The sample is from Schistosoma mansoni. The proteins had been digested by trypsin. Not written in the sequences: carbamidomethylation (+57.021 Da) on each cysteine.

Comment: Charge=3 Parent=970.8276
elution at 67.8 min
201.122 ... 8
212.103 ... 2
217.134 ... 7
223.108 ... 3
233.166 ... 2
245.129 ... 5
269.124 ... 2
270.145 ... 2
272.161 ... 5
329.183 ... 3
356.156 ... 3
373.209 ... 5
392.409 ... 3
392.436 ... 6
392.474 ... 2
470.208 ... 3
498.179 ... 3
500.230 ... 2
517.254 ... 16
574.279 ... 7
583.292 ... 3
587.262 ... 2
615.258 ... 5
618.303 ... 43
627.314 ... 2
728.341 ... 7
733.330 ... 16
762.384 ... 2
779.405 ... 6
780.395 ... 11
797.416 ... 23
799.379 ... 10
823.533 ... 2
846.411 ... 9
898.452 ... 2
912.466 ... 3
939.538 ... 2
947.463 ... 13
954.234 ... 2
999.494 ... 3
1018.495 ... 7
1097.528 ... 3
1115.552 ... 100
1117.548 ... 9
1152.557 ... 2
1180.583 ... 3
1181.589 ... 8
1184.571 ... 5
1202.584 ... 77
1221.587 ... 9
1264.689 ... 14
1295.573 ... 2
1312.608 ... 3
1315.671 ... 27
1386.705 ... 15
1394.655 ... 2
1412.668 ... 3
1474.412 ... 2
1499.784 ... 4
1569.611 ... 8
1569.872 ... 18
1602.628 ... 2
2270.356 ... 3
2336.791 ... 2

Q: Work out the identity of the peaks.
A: 517.254 = y4 | 618.303 = y5 +T | 733.330 = y6 +D | 846.411 = y7 +L | 947.463 = y8 +T | 1018.495 = y9 +A | 1115.552 = y10 +P | 1202.584 = y11 +S | 1315.671 = y12 +I | 1386.705 = y13 +A | 1499.784 = y14 +L | 201.122 = b2 +SL | 272.161 = b3 +A | 329.183 = b4 +G | 627.314 = b7 +PNS | 797.416 = b9 +GL | 1152.557 = b13 | 1312.608 = b14 +C | 500.230 = y4-NH3 | 1184.571 = y11-H2O | 779.405 = b9-H2O | 780.395 = b9-NH3 | 1295.573 = b14-NH3 | 212.103 = int. PN | 269.124 = int. GPN | 270.145 = int. PAT | 356.156 = int. GPNS | 615.258 = int. PNGSCV

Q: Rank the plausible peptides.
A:
  SLAGPNSGLPNGSCVLAISPATLDTPMNR, probability 0.90

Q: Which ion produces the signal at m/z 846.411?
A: You are looking at y7 at m/z 846.411, which corresponds to the last 7 residues (LDTPMNR), charge 1+.

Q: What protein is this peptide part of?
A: Dihydropteridine reductase (G4VCD7), residues 156 to 184.

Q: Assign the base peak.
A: At m/z 1115.552 the ion is y10, which denotes the last 10 residues (PATLDTPMNR), charge 1+.